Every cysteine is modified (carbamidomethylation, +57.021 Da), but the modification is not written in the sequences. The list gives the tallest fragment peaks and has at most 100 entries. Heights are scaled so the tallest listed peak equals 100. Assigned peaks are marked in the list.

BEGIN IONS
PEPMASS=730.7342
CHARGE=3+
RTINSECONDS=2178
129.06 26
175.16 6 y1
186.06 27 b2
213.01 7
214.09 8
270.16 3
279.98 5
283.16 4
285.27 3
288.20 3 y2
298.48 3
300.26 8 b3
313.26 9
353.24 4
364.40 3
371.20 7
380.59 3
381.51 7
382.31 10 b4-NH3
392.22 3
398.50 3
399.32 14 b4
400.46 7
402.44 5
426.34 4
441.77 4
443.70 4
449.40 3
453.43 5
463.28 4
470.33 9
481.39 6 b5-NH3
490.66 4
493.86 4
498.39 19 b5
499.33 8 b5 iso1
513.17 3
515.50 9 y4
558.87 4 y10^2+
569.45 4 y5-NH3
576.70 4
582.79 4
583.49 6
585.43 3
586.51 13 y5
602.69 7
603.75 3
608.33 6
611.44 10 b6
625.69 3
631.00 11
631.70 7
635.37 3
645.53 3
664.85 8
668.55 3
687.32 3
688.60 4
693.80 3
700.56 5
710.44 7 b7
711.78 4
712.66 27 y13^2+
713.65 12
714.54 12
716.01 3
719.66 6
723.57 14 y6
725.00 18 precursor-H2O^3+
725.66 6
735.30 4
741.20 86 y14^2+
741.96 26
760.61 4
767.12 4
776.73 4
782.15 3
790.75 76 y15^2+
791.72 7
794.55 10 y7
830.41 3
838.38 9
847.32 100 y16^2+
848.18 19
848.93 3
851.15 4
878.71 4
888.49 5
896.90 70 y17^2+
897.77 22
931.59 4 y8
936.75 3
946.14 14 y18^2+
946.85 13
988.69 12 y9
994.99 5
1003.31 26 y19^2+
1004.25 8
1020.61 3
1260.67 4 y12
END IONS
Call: GKNVVIVGYGSQGHAHALNLR
Confidence: 99%
Formula: C96H156N32O27; Cleavages seen: 17 of 20; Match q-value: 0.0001; From protein: Ketol-acid reductoisomerase (NADP(+)) (ilvC, A9VZF3); Residues: 16-36; Observed mass: 2189.181 Da; Order taken from the database: G1-K2, G10-S11, L18-N19

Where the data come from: Taxonomy: Methylorubrum extorquens PA1. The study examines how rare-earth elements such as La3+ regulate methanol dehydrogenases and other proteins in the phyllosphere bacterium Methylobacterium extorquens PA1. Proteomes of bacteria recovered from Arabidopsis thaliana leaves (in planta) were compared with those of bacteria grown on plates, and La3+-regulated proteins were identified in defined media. Sample conditions: strain: PA1; material: bacterial cells. The peptides result from digestion with trypsin. For these measurements the instrument was Orbitrap Fusion and fragmentation was done by HCD. The fragment scans are low resolution (about ±0.5 m/z).